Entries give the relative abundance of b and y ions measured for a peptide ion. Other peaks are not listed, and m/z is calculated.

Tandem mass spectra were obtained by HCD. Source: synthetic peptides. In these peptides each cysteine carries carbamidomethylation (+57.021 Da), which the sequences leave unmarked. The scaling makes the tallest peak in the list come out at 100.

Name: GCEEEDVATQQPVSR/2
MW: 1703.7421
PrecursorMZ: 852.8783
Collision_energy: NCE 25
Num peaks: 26
175.119 5 y1
218.059 11 b2
262.151 15 y2
347.102 10 b3
361.219 2 y3
458.272 93 y4
476.145 12 b4
586.331 42 y5
605.187 10 b5
679.831 1 y12++
714.389 28 y6
720.214 15 b6
744.352 3 y13++
815.437 66 y7
819.283 40 b7
824.368 1 y14++
886.474 100 y8
890.320 26 b8
985.543 22 y9
991.367 11 b9
1100.569 27 y10
1119.426 12 b10
1247.484 26 b11
1358.655 8 y12
1443.606 3 b13
1487.697 3 y13

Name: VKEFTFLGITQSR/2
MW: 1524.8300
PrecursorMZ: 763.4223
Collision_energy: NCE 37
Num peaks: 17
175.119 51 y1
228.171 38 b2
262.151 19 y2
357.213 44 b3
390.210 8 y3
491.257 27 y4
604.341 12 y5
605.329 5 b5
661.363 100 y6
713.888 7 y12++
752.398 3 b6
774.447 71 y7
921.515 72 y8
922.503 30 b8
1022.563 89 y9
1169.631 85 y10
1298.674 100 y11

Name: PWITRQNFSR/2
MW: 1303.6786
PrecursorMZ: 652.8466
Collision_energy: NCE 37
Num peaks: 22
175.119 52 y1
262.151 7 y2
284.139 100 b2
391.719 3 b6++
397.223 10 b3
404.215 2 y6++
409.219 7 y3
448.741 6 b7++
454.738 4 y7++
498.271 3 b4
511.281 7 y8++
523.262 9 y4
604.320 16 y9++
651.321 23 y5
654.372 9 b5
782.431 3 b6
896.474 8 b7
908.470 3 y7
1021.554 3 y8
1043.542 4 b8
1130.574 11 b9
1207.633 2 y9

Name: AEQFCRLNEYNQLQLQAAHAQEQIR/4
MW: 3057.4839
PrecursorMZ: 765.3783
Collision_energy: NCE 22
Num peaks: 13
175.119 6 y1
201.087 45 b2
329.146 74 b3
476.214 27 b4
636.245 20 b5
680.680 8 y17+++
808.423 63 y20+++
861.766 99 y21+++
905.430 24 b7
910.789 100 y22+++
952.496 28 y8
953.475 43 y23+++
954.457 17 b15++

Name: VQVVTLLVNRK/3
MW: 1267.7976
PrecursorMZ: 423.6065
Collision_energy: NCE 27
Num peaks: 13
147.113 36 y1
228.134 55 b2
371.750 13 y6++
417.257 27 y3
422.274 43 y7++
471.808 33 y8++
516.325 44 y4
521.343 100 y9++
527.319 11 b5
585.372 40 y10++
629.409 47 y5
742.493 23 y6
843.541 53 y7

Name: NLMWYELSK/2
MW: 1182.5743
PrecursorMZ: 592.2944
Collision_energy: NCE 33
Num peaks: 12
147.113 15 y1
228.134 63 b2
234.145 31 y2
347.229 40 y3
359.175 32 b3
413.211 2 y6++
476.271 35 y4
478.731 2 y7++
545.254 2 b4
639.335 67 y5
825.414 98 y6
956.455 100 y7

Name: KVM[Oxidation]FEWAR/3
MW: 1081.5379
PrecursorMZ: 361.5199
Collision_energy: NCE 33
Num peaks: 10
175.119 95 y1
188.107 9 b3++
228.171 11 b2
246.156 78 y2
375.206 26 b3
432.235 100 y3
522.274 11 b4
561.278 11 y4
651.317 1 b5
708.346 1 y5

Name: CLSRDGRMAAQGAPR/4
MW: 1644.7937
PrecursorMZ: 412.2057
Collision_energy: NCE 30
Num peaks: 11
136.589 8 y2++
175.119 97 y1
272.172 100 y2
343.209 12 y3
400.230 94 y4
458.234 88 y13+++
495.928 56 y14+++
507.767 13 y10++
524.245 15 b9++
559.763 63 b10++
652.303 32 b12++

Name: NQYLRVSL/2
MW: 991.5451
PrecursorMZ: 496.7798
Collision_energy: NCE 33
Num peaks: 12
132.102 12 y1
219.134 13 y2
243.109 22 b2
318.202 1 y3
338.182 2 b5++
406.172 6 b3
474.303 25 y4
587.388 61 y5
675.357 7 b5
750.451 100 y6
774.426 2 b6
878.509 4 y7

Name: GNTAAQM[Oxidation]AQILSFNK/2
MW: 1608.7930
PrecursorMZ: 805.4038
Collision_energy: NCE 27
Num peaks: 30
147.113 9 y1
172.072 14 b2
261.156 36 y2
273.119 33 b3
344.156 17 b4
408.224 30 y3
415.194 17 b5
495.256 100 y4
534.281 2 y9++
543.252 7 b6
598.311 10 y10++
608.340 54 y5
633.829 8 y11++
669.348 5 y12++
690.288 7 b7
719.872 9 y13++
721.424 28 y6
761.325 4 b8
849.483 19 y7
889.383 5 b9
920.520 41 y8
1002.467 8 b10
1067.555 37 y9
1115.551 7 b11
1195.614 33 y10
1266.651 45 y11
1337.688 12 y12
1349.652 1 b13
1438.736 2 y13
1463.695 1 b14

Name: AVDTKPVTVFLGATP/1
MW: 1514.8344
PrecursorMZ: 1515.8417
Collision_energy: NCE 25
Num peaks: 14
387.187 4 b4
515.282 5 b5
711.404 13 b7
812.451 13 b8
911.520 33 b9
1001.567 14 y10
1058.588 19 b10
1129.662 4 y11
1171.672 36 b11
1228.694 14 b12
1230.709 28 y12
1299.731 33 b13
1345.736 4 y13
1400.778 100 b14

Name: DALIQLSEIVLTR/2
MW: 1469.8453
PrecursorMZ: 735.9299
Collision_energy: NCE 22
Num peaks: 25
175.119 7 y1
187.071 9 b2
276.167 19 y2
300.155 90 b3
389.251 26 y3
413.239 54 b4
488.319 17 y4
529.814 9 y9++
541.298 21 b5
586.356 28 y10++
601.403 15 y5
642.898 12 y11++
654.382 33 b6
730.446 16 y6
741.414 8 b7
817.478 77 y7
870.457 5 b8
930.562 59 y8
983.541 12 b9
1058.620 100 y9
1082.609 13 b10
1171.704 24 y10
1195.693 4 b11
1284.789 2 y11
1296.741 1 b12

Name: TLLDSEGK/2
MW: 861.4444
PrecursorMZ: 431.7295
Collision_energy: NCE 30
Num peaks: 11
147.113 3 y1
204.134 26 y2
215.139 32 b2
324.664 1 y6++
328.223 1 b3
333.177 7 y3
381.206 1 y7++
420.209 31 y4
535.236 33 y5
648.320 100 y6
761.404 7 y7